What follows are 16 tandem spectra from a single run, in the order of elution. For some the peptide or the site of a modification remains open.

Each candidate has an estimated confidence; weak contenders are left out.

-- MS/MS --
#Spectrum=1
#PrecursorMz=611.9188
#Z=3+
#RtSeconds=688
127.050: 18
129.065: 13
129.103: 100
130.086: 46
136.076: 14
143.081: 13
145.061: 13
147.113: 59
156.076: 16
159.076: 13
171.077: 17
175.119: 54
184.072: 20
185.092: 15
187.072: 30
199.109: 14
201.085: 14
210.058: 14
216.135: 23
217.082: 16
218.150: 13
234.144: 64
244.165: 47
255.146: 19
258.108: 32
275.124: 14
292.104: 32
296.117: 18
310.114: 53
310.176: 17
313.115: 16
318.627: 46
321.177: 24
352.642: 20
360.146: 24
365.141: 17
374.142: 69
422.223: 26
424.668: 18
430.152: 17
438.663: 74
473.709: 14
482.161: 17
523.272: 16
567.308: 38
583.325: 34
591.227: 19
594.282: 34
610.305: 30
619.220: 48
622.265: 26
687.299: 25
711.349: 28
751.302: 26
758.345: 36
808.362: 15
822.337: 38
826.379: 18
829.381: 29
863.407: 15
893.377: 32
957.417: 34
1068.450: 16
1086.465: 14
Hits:
  GDHGDHQEMDTSTTSSK via the M+1 peak, confident
Elemental formula: C70H109N23O33S; Intensity explained: 55%; Cleavages seen: 14 of 16; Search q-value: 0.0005; Organism: Caenorhabditis elegans
Peaks accounted for:
m/z 129.103: y1-H2O
m/z 130.086: y1-NH3
m/z 145.061: a2
m/z 147.113: y1
m/z 184.072: b4(2+)
m/z 216.135: y2-H2O
m/z 217.082: int DT
m/z 234.144: y2
m/z 258.108: int QE
m/z 292.104: b3-H2O
m/z 310.114: b3
m/z 321.177: y3
m/z 365.141: b7-H2O(2+)
m/z 374.142: b7(2+)
m/z 422.223: y4
m/z 430.152: b8-NH3(2+)
m/z 438.663: b8(2+)
m/z 482.161: b5
m/z 523.272: y5
m/z 591.227: a6
m/z 610.305: y6
m/z 619.220: b6
m/z 711.349: y7
m/z 808.362: y8-H2O
m/z 822.337: y15-NH3(2+)
m/z 826.379: y8
m/z 957.417: y9
m/z 1068.450: y10-H2O
m/z 1086.465: y10

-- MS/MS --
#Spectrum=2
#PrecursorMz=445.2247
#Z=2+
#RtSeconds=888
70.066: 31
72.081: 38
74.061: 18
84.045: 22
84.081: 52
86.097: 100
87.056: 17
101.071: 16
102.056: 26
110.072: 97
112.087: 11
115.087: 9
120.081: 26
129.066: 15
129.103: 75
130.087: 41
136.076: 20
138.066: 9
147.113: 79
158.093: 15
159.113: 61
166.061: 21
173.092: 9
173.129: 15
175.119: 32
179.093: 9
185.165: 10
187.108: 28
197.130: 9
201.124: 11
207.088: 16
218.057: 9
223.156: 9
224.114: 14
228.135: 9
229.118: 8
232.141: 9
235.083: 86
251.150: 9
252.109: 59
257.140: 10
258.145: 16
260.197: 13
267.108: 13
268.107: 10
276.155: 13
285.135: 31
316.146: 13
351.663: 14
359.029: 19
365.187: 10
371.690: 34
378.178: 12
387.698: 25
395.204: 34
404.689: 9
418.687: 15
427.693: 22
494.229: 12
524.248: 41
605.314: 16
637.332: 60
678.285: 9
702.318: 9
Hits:
  NHLEYGR via the M+1 peak, confident
Elemental formula: C38H57N13O12; Intensity explained: 42%; Cleavages seen: 6 of 6; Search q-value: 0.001; Organism: Caenorhabditis elegans
Peaks accounted for:
m/z 84.045: imm E-H2O
m/z 86.097: imm L/I
m/z 87.056: a1
m/z 102.056: imm E
m/z 110.072: imm H
m/z 112.087: imm R-NH3
m/z 136.076: imm Y
m/z 158.093: y1-NH3
m/z 175.119: y1
m/z 224.114: a2
m/z 232.141: y2
m/z 235.083: b2-NH3
m/z 252.109: b2
m/z 378.178: y3-NH3
m/z 387.698: y6(2+)
m/z 395.204: y3
m/z 524.248: y4
m/z 637.332: y5

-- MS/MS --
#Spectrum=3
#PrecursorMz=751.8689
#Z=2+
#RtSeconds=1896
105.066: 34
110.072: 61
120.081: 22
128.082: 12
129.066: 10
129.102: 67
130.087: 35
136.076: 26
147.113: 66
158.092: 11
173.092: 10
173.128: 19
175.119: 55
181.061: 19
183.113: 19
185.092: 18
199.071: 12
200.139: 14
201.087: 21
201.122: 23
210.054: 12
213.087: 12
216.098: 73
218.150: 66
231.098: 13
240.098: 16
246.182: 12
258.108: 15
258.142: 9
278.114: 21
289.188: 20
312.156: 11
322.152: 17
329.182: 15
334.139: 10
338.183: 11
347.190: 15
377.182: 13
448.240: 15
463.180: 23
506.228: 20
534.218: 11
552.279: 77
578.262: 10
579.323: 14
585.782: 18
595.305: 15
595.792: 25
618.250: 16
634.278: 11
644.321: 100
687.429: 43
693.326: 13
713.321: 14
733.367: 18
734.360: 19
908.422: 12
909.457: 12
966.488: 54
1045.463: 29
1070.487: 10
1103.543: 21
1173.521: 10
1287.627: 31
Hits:
  SQPSHGGGTVFTEAK, confident
Elemental formula: C64H99N19O23; Intensity explained: 59%; Cleavages seen: 10 of 14; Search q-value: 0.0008; Organism: Caenorhabditis elegans
Peaks accounted for:
m/z 110.072: imm H
m/z 120.081: imm F
m/z 129.102: y1-H2O
m/z 130.087: y1-NH3
m/z 147.113: y1
m/z 173.092: int EA-CO
m/z 185.092: int PS
m/z 199.071: b2-NH3
m/z 200.139: y2-H2O
m/z 201.087: int EA
m/z 201.122: y2-NH3
m/z 213.087: int TE-H2O
m/z 216.098: b2
m/z 218.150: y2
m/z 231.098: int TE
m/z 322.152: int PSH
m/z 329.182: y3-H2O
m/z 347.190: y3
m/z 448.240: y4
m/z 552.279: y11(2+)
m/z 595.305: y5
m/z 595.792: y12(2+)
m/z 644.321: y13(2+)
m/z 908.422: b10
m/z 909.457: y9
m/z 966.488: y10
m/z 1103.543: y11
m/z 1287.627: y13

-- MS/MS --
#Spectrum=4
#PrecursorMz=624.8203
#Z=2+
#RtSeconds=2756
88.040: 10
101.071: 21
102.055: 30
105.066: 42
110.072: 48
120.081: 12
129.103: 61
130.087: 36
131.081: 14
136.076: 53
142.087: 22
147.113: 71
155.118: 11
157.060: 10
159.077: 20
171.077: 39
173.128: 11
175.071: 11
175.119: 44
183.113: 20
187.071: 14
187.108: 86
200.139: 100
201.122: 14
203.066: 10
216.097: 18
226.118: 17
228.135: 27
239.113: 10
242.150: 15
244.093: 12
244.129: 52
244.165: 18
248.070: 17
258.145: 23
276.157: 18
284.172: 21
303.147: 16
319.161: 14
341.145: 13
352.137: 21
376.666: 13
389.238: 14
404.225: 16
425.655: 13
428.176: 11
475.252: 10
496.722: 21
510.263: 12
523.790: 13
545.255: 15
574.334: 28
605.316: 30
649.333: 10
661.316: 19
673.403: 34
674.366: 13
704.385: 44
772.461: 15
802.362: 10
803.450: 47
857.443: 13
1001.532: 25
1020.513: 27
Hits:
  SDGK[+58.0055]VVSEIEK, likely
Peaks accounted for:
m/z 88.040: imm D
m/z 102.055: imm E
m/z 129.103: y1-H2O
m/z 130.087: y1-NH3
m/z 147.113: y1
m/z 175.071: a2
m/z 203.066: b2
m/z 258.145: y2-H2O
m/z 276.157: y2
m/z 389.238: y3
m/z 428.176: b4-H2O
m/z 523.790: y9(2+)
m/z 545.255: b5
m/z 605.316: y5
m/z 704.385: y6
m/z 803.450: y7

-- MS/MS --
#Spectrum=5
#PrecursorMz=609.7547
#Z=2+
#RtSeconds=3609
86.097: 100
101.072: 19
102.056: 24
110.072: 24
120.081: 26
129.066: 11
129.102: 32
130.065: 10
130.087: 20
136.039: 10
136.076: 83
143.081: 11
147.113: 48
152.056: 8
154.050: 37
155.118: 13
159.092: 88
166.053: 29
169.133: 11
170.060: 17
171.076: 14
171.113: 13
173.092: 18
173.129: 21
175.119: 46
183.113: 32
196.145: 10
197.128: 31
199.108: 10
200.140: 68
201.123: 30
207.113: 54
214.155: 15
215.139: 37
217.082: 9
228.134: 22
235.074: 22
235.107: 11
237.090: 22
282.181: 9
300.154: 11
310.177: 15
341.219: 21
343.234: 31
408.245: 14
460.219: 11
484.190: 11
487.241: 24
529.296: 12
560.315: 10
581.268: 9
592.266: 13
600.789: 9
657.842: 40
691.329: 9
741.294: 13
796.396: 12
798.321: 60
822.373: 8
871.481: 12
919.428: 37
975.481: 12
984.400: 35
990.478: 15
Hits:
  AYWGC[+57.0215]NYER, probable
Elemental formula: C54H71N15O16S; Intensity explained: 28%; Cleavages seen: 5 of 8; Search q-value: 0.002; Organism: Caenorhabditis elegans
Peaks accounted for:
m/z 102.056: imm E
m/z 136.076: imm Y
m/z 159.092: imm W
m/z 175.119: y1
m/z 207.113: a2
m/z 235.107: b2
m/z 484.190: y7-NH3(2+)
m/z 581.268: y4
m/z 741.294: y5
m/z 798.321: y6
m/z 984.400: y7

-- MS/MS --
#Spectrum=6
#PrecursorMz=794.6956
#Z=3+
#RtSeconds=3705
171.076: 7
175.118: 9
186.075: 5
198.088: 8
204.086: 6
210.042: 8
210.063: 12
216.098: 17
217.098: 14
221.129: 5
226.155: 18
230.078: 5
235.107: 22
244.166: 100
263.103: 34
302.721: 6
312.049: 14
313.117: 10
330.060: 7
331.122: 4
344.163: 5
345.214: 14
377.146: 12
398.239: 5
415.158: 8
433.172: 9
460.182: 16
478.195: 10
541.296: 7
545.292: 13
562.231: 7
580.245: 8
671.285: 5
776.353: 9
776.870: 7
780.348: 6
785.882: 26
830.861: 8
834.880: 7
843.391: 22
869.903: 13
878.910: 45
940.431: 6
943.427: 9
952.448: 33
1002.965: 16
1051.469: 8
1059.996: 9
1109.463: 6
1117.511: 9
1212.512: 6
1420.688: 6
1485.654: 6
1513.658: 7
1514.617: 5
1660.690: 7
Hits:
  FDNTFADSTQSHRVDDEATPK via the M+1 peak, confident
Elemental formula: C100H149N29O39; Intensity explained: 68%; Cleavages seen: 10 of 20; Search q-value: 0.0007; Organism: Caenorhabditis elegans
Peaks accounted for:
m/z 198.088: int NT-H2O
m/z 216.098: int NT
m/z 226.155: y2-H2O
m/z 230.078: int DN
m/z 235.107: a2
m/z 244.166: y2
m/z 263.103: b2
m/z 345.214: y3
m/z 377.146: b3
m/z 398.239: y4-H2O
m/z 460.182: b4-H2O
m/z 478.195: b4
m/z 545.292: y5
m/z 776.870: y14-H2O(2+)
m/z 785.882: y14(2+)
m/z 834.880: y15-NH3(2+)
m/z 843.391: y15(2+)
m/z 869.903: y16-H2O(2+)
m/z 878.910: y16(2+)
m/z 943.427: y17-H2O(2+)
m/z 952.448: y17(2+)
m/z 1002.965: y18(2+)
m/z 1051.469: y19-NH3(2+)
m/z 1059.996: y19(2+)
m/z 1109.463: b10-H2O
m/z 1117.511: y20(2+)

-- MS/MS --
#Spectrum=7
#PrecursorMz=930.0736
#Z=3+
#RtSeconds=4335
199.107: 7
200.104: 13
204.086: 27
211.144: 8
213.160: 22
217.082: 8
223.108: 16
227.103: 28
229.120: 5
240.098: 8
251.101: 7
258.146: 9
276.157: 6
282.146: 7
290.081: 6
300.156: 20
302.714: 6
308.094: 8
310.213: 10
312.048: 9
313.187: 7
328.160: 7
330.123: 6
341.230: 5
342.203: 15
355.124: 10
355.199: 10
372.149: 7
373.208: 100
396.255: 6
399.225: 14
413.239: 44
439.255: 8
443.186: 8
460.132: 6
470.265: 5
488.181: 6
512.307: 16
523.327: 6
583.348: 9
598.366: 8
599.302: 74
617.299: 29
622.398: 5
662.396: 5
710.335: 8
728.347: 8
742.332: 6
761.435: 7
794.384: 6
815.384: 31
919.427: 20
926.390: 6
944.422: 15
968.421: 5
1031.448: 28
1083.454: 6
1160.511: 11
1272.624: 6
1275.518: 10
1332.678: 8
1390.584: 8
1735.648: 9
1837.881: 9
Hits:
  IVEAVAQQDVDDNDDESESEPEPEK via the M+1 peak, confident
Elemental formula: C113H175N29O53; Intensity explained: 63%; Cleavages seen: 14 of 24; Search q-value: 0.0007; Organism: Caenorhabditis elegans
Peaks accounted for:
m/z 199.107: int EP-CO
m/z 200.104: int AQ
m/z 213.160: b2
m/z 217.082: int ES
m/z 227.103: int EP
m/z 229.120: int VE
m/z 258.146: y2-H2O
m/z 276.157: y2
m/z 300.156: y5(2+)
m/z 328.160: int AQQ
m/z 342.203: b3
m/z 355.199: y3-H2O
m/z 372.149: int QQD
m/z 373.208: y3
m/z 399.225: int VEAV
m/z 413.239: b4
m/z 443.186: int AQQD
m/z 460.132: int DDND
m/z 512.307: b5
m/z 583.348: b6
m/z 599.302: y5
m/z 710.335: y6-H2O
m/z 728.347: y6
m/z 815.384: y7
m/z 944.422: y8
m/z 1031.448: y9
m/z 1160.511: y10
m/z 1275.518: y11

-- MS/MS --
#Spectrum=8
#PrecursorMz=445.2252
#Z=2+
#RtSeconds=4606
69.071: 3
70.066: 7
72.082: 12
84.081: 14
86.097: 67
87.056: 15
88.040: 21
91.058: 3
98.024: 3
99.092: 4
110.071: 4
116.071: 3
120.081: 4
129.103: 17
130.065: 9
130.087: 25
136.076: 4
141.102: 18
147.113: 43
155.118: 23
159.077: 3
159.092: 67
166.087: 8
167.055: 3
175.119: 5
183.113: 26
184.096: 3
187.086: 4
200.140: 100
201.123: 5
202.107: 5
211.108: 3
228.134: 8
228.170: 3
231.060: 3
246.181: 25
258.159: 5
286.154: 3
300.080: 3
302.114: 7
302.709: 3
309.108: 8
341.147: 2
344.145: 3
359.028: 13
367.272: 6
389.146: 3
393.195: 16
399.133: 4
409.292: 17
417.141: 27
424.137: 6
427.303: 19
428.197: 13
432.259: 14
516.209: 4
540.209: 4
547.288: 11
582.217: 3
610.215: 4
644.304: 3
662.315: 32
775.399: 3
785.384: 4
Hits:
  NIDDWVK, confident
Elemental formula: C40H60N10O13; Intensity explained: 66%; Cleavages seen: 6 of 6; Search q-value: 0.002; Organism: Caenorhabditis elegans
Peaks accounted for:
m/z 72.082: imm V
m/z 84.081: imm K-NH3
m/z 86.097: imm L/I
m/z 87.056: a1
m/z 88.040: imm D
m/z 129.103: y1-H2O
m/z 130.087: y1-NH3
m/z 147.113: y1
m/z 159.092: imm W
m/z 200.140: a2
m/z 211.108: b2-NH3
m/z 228.134: b2
m/z 228.170: y2-H2O
m/z 231.060: int DD
m/z 246.181: y2
m/z 258.159: int WV-CO
m/z 286.154: int WV
m/z 302.114: int DW
m/z 344.145: int IDD
m/z 417.141: int DDW
m/z 432.259: y3
m/z 516.209: int DDWV
m/z 547.288: y4
m/z 644.304: y5-H2O
m/z 662.315: y5
m/z 775.399: y6

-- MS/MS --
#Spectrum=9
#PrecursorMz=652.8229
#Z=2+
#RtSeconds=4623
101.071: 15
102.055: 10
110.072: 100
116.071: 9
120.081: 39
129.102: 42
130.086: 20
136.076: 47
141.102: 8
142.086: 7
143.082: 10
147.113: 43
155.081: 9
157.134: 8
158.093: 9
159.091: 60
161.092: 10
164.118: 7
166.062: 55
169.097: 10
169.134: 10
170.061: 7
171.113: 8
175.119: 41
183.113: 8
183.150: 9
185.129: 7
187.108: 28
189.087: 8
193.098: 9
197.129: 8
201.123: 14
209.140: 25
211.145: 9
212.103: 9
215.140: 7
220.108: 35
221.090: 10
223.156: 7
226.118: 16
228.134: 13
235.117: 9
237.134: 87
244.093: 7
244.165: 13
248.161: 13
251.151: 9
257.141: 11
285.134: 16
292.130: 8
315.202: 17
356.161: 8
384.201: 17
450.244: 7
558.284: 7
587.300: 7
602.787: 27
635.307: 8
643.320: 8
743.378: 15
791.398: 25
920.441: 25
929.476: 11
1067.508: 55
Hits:
  VHFEGFHFQR via the M+1 peak, confident
Elemental formula: C62H82N18O14; Intensity explained: 41%; Cleavages seen: 7 of 9; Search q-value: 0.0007; Organism: Caenorhabditis elegans
Peaks accounted for:
m/z 101.071: imm Q
m/z 102.055: imm E
m/z 110.072: imm H
m/z 120.081: imm F
m/z 158.093: y1-NH3
m/z 175.119: y1
m/z 209.140: a2
m/z 237.134: b2
m/z 384.201: b3
m/z 450.244: y3
m/z 587.300: y4
m/z 602.787: y9(2+)
m/z 643.320: parent-H2O(2+)
m/z 791.398: y6
m/z 920.441: y7
m/z 1067.508: y8

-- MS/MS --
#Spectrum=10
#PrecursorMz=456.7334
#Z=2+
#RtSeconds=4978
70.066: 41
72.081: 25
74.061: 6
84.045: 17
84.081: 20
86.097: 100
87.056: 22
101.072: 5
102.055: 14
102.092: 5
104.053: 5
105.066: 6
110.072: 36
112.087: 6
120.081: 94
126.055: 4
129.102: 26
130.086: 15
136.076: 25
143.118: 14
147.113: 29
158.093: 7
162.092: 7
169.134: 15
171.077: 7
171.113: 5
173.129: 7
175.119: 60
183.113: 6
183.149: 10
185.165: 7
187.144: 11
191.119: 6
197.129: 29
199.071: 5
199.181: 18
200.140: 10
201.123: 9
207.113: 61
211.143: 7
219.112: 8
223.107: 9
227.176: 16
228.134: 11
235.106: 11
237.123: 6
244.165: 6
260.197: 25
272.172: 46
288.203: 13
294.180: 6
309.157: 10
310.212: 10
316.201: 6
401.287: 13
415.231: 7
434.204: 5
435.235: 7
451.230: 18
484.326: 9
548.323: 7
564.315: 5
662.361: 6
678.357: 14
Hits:
  SFNIP[+15.9949]YR, possible
Peaks accounted for:
m/z 70.066: imm P
m/z 86.097: imm L/I
m/z 87.056: imm N
m/z 112.087: imm R-NH3
m/z 120.081: imm F
m/z 136.076: imm Y
m/z 158.093: y1-NH3
m/z 175.119: y1
m/z 200.140: int NI-CO
m/z 207.113: a2
m/z 228.134: int NI
m/z 235.106: b2
m/z 434.204: y3-NH3
m/z 451.230: y3
m/z 564.315: y4
m/z 678.357: y5

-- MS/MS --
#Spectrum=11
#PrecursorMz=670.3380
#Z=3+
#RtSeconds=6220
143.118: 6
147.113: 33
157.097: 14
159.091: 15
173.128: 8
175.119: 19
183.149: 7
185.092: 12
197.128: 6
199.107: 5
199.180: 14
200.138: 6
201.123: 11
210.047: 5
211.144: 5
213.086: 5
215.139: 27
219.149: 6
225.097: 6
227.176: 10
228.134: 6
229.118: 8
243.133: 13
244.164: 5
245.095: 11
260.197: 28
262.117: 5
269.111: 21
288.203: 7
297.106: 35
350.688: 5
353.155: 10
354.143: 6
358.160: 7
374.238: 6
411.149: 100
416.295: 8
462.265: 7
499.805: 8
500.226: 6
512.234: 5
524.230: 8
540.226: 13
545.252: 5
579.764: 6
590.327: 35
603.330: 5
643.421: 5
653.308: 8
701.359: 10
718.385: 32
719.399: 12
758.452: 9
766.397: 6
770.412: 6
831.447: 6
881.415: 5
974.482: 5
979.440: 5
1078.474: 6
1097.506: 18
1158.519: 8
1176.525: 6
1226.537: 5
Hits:
  SPIYSHFQESIQGASSIR via the M+2 peak, probable
Elemental formula: C88H135N25O29; Intensity explained: 23%; Cleavages seen: 8 of 17; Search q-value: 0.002
Peaks accounted for:
m/z 157.097: a2
m/z 175.119: y1
m/z 185.092: b2
m/z 288.203: y2
m/z 350.688: y7-H2O(2+)
m/z 462.265: y4
m/z 500.226: int SHFQ
m/z 545.252: b9(2+)
m/z 579.764: b10-H2O(2+)
m/z 590.327: y6
m/z 701.359: y7-NH3
m/z 718.385: y7
m/z 1158.519: b10-H2O
m/z 1176.525: b10

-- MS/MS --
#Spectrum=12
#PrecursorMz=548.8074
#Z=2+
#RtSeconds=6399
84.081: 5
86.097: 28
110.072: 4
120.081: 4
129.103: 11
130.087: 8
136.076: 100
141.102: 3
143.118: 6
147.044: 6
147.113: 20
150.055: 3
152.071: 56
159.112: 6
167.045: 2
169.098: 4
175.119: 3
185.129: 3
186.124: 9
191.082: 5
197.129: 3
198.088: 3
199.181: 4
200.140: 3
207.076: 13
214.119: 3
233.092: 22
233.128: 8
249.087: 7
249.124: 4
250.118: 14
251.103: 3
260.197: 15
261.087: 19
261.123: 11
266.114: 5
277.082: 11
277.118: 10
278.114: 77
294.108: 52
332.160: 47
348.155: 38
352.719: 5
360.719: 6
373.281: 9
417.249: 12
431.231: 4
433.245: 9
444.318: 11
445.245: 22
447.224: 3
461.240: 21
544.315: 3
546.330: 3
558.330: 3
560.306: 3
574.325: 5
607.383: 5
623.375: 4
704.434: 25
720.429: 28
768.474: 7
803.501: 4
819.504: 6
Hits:
  YNVP[+15.9949]YAIIK, likely
Peaks accounted for:
m/z 84.081: imm K-NH3
m/z 86.097: imm L/I
m/z 129.103: y1-H2O
m/z 130.087: y1-NH3
m/z 136.076: imm Y
m/z 147.113: y1
m/z 185.129: int AI
m/z 186.124: int NV-CO
m/z 214.119: int NV
m/z 249.124: int P[+15.9949]Y-CO
m/z 250.118: a2
m/z 260.197: y2
m/z 261.087: b2-NH3
m/z 277.118: int P[+15.9949]Y
m/z 278.114: b2
m/z 348.155: int P[+15.9949]YA
m/z 360.719: y6(2+)
m/z 373.281: y3
m/z 444.318: y4
m/z 447.224: int VP[+15.9949]YA
m/z 461.240: int P[+15.9949]YAI
m/z 574.325: int P[+15.9949]YAII
m/z 607.383: y5
m/z 720.429: y6
m/z 819.504: y7

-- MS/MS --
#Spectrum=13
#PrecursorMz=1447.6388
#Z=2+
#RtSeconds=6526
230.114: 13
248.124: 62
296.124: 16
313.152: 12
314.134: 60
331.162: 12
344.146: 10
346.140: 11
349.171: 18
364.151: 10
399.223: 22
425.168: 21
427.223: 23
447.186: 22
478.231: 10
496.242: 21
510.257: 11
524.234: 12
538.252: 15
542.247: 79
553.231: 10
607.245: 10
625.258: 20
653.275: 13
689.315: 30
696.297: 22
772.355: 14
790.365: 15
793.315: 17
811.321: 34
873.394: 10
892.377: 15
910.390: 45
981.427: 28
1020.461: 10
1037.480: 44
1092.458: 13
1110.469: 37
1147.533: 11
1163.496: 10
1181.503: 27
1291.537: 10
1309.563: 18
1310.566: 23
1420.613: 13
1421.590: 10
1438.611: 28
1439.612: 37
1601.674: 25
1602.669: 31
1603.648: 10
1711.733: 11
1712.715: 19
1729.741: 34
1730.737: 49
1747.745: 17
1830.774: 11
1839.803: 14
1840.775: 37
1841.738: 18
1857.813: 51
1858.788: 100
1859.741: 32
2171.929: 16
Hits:
  EETGAHADVAEAQEYQQPTDIDFTTQ, confident
Elemental formula: C122H180N32O50; Intensity explained: 67%; Cleavages seen: 15 of 25; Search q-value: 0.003; Organism: Caenorhabditis elegans
Peaks accounted for:
m/z 230.114: y2-H2O
m/z 248.124: y2
m/z 296.124: int PTD-H2O
m/z 314.134: int PTD
m/z 331.162: y3-H2O
m/z 344.146: int DID
m/z 346.140: int DFT-H2O
m/z 349.171: y3
m/z 364.151: int DFT
m/z 478.231: y4-H2O
m/z 496.242: y4
m/z 542.247: int PTDID
m/z 607.245: b6-H2O
m/z 625.258: b6
m/z 689.315: int PTDIDF
m/z 696.297: b7
m/z 793.315: b8-H2O
m/z 811.321: b8
m/z 892.377: b9-H2O
m/z 910.390: b9
m/z 981.427: b10
m/z 1020.461: y9-NH3
m/z 1037.480: y9
m/z 1092.458: b11-H2O
m/z 1110.469: b11
m/z 1147.533: y10-H2O
m/z 1163.496: b12-H2O
m/z 1181.503: b12
m/z 1309.563: b13
m/z 1310.566: b13 isotope
m/z 1421.590: b14-NH3
m/z 1438.611: b14
m/z 1439.612: b14 isotope
m/z 1601.674: b15
m/z 1602.669: b15 isotope
m/z 1711.733: b16-H2O
m/z 1712.715: b16-NH3
m/z 1729.741: b16
m/z 1730.737: b16 isotope
m/z 1840.775: b17-NH3

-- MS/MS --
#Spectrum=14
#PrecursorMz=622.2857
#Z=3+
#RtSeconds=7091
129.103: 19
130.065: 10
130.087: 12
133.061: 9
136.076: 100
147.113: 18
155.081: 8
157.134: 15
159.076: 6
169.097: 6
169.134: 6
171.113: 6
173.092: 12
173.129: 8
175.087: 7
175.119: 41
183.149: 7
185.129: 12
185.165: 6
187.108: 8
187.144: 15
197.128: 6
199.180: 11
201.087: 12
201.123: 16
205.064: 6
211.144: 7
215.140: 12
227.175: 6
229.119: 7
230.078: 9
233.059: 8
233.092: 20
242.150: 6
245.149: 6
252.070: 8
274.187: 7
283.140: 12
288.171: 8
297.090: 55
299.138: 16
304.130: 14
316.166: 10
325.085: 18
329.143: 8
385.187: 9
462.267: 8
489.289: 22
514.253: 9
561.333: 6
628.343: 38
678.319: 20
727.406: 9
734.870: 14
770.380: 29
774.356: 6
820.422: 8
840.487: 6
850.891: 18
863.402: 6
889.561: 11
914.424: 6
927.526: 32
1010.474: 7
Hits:
  YC[+57.0215]AIDGGVFFEDGTRR via the M+2 peak, likely
Peaks accounted for:
m/z 136.076: imm Y
m/z 175.119: y1
m/z 230.078: int DGG
m/z 245.149: y4(2+)
m/z 329.143: int DGGV
m/z 489.289: y4
m/z 514.253: y8(2+)
m/z 678.319: y12(2+)
m/z 734.870: y13(2+)
m/z 770.380: y14(2+)
m/z 863.402: y7-NH3
m/z 1010.474: y8-NH3

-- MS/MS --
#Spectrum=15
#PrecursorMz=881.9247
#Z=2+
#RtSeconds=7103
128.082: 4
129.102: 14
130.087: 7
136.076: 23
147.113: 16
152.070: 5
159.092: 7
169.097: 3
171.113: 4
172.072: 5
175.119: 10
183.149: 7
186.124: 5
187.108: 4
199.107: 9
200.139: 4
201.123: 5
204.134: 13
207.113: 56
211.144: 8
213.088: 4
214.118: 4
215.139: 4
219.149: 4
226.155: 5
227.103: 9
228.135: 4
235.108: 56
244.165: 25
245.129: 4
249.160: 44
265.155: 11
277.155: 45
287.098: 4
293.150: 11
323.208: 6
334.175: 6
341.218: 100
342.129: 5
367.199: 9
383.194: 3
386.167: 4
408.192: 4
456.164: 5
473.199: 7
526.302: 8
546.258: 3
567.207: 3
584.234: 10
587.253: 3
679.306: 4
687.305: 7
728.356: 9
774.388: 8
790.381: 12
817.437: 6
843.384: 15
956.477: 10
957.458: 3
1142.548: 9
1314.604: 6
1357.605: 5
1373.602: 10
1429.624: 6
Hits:
  IYIPEDNQP[+15.9949]FYYGK, unlikely
  IYIP[+15.9949]EDNQPFYYGK, unlikely
The doubt is over which residue is modified.
Peaks accounted for under the best match:
m/z 129.102: y1-H2O
m/z 130.087: y1-NH3
m/z 136.076: imm Y
m/z 147.113: y1
m/z 186.124: y2-H2O
m/z 187.108: y2-NH3
m/z 204.134: y2
m/z 249.160: a2
m/z 277.155: b2
m/z 342.129: int PED
m/z 367.199: y3
m/z 584.234: int PEDNQ
m/z 587.253: int P[+15.9949]FYY
m/z 687.305: y11(2+)
m/z 790.381: y6
m/z 1373.602: y11

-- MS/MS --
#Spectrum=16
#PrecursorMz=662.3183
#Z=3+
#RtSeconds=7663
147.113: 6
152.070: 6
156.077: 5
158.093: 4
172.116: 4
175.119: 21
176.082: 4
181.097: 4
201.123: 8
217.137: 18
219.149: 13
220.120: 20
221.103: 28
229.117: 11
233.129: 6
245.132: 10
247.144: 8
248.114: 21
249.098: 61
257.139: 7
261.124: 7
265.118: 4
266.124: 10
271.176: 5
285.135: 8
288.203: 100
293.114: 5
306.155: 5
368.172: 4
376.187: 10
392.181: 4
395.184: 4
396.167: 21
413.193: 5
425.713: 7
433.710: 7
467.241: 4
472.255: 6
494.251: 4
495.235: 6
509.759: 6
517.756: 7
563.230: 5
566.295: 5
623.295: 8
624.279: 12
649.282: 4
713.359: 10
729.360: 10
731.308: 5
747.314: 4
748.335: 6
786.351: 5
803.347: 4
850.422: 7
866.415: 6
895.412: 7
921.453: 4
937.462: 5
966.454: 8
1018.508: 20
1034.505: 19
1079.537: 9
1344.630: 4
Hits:
  QHFVEYFP[+15.9949]AHFYDLR, possible
  QHFVEYFPAH[+15.9949]FYDLR, unlikely
The doubt is over which residue is modified.
Peaks accounted for under the best match:
m/z 158.093: y1-NH3
m/z 175.119: y1
m/z 201.123: int VE-CO
m/z 219.149: int FV-CO
m/z 229.117: int VE
m/z 233.129: int FP[+15.9949]-CO
m/z 247.144: int FV
m/z 248.114: b2-H2O
m/z 249.098: b2-NH3
m/z 257.139: int HF-CO
m/z 261.124: int FP[+15.9949]
m/z 265.118: int EY-CO
m/z 266.124: b2
m/z 271.176: y2-NH3
m/z 285.135: int HF
m/z 288.203: y2
m/z 293.114: int EY
m/z 376.187: int FVE
m/z 392.181: int VEY
m/z 395.184: b3-H2O
m/z 396.167: b3-NH3
m/z 413.193: b3
m/z 425.713: y6(2+)
m/z 494.251: b4-H2O
m/z 495.235: b4-NH3
m/z 517.756: y8(2+)
m/z 566.295: y4
m/z 623.295: b5-H2O
m/z 624.279: b5-NH3
m/z 713.359: y5
m/z 747.314: int P[+15.9949]AHFYD
m/z 786.351: b6-H2O
m/z 850.422: y6
m/z 921.453: y7
m/z 1034.505: y8
m/z 1344.630: y10

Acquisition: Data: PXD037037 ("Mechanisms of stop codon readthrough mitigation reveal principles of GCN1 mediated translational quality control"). Species in the dataset: Caenorhabditis elegans and Homo sapiens. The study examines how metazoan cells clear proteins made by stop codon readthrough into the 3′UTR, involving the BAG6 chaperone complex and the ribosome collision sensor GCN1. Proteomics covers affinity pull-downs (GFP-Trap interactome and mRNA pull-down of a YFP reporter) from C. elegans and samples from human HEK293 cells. Proteolysis: trypsin. MS instrument: Q Exactive HF | fragmentation: HCD.